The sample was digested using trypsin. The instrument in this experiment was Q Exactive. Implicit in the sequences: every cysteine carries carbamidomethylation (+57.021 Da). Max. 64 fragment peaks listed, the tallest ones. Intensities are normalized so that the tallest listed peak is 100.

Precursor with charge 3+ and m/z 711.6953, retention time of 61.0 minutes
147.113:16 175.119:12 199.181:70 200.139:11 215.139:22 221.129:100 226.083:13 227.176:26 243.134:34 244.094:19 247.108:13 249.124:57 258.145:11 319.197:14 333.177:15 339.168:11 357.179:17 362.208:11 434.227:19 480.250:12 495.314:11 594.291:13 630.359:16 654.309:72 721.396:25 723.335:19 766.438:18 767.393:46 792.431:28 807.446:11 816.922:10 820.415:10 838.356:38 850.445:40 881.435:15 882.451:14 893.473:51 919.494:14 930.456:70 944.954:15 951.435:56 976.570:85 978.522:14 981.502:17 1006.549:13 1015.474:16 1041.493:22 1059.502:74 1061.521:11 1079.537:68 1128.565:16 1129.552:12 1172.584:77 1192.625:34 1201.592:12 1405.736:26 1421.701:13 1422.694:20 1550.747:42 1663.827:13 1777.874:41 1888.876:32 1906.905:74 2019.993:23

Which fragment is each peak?
147.11,y1
199.18,a2
227.18,b2
258.15,y2-H2O
333.18,y3
339.17,int. IEN-H2O
357.18,int. IEN
480.25,y4
594.29,y5
723.34,y6
838.36,y7
944.95,y16-H2O++
951.44,y8
1061.52,y9-H2O
1079.54,y9
1192.63,y10
1421.70,y12
1422.69,y12 13C
1550.75,y13
1663.83,y14
1777.87,y15
1888.88,y16-H2O
1906.91,y16
2019.99,y17

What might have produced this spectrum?
  IIENLENDIKLDENFGEK: 0.99
Likely interfering peptide: TFIEYLGYDTAK/2 at m/z 710.85, with b2 249.12, y3 319.20, b3 362.21, y4 434.23, y6 654.31, y7 767.39, y8 930.46, y9 1059.50, y10 1172.58